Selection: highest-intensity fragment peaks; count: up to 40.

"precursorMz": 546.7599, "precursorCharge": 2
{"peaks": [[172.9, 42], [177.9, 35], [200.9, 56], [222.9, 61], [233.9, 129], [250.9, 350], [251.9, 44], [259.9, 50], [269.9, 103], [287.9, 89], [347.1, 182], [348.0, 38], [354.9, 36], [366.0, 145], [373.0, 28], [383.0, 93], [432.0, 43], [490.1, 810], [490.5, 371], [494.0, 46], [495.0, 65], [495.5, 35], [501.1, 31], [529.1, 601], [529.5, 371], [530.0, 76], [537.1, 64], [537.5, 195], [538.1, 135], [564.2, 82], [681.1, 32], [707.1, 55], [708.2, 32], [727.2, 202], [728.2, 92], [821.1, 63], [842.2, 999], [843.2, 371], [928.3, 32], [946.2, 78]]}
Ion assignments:
- y2, 259.9
- y3, 347.1
- y5, 564.2
- y6, 727.2
- y7, 842.2
- y8(2+), 490.1
- b2, 250.9
- b3, 366.0
- b4, 529.1
- b8, 946.2
- b8-H2O, 928.3
- a2, 222.9
- a4, 501.1
- precursor-H2O(2+), 537.5
- y6+i, 728.2
- y7+i, 843.2
Proposed peptide: LHDYGC(cam)SLK, probability 99%
Modifications: carbamidomethylation on C6; Mass error: -1.6 ppm; Share of listed intensity explained: 67%; Order not shown by the fragments: G5-C6

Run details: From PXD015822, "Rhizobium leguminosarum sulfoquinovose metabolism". The biological material was derived from Rhizobium cf. leguminosarum. Recorded for this sample: material: whole cell lysate; treatment: sulfoquinovose. Proteolysis: trypsin. MS/MS on LTQ Orbitrap Elite, fragmentation by CID. Expect fragment mass errors of up to 0.5 m/z.